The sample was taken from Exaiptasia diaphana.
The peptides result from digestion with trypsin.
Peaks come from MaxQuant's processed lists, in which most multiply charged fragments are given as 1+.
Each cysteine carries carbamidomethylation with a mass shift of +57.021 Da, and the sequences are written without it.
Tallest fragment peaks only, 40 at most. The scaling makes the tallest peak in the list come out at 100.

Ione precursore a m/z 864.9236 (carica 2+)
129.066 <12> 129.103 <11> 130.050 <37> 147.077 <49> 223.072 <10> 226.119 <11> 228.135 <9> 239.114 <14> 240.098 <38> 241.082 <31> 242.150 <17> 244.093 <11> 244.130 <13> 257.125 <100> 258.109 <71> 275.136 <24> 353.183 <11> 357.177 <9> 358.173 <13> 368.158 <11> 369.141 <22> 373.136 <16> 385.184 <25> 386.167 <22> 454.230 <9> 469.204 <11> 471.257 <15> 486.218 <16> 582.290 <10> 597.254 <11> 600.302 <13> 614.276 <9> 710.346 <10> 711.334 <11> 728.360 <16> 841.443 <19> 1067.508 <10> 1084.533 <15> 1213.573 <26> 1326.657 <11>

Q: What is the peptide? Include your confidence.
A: DKNIEQLNEELQQQ
Match probability: 99%
Also possible: none in contention

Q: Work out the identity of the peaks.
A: y1-H2O+ (129.07); y1-NH3+ (130.05); y1+ (147.08); b2-H2O+ (226.12); int. NI (228.14); int. QL (242.15); int. NE (244.09); b2+ (244.13); y2-H2O+ (257.13); y2-NH3+ (258.11); y2+ (275.14); int. NIE (357.18); b3+ (358.17); int. NEE (373.14); y3-H2O+ (385.18); y3-NH3+ (386.17); b4-NH3+ (454.23); b4+ (471.26); int. LNEE (486.22); b5-H2O+ (582.29); b5+ (600.30); b6-H2O+ (710.35); b6-NH3+ (711.33); b6+ (728.36); b7+ (841.44); b9-NH3+ (1067.51); b9+ (1084.53); b10+ (1213.57); b11+ (1326.66)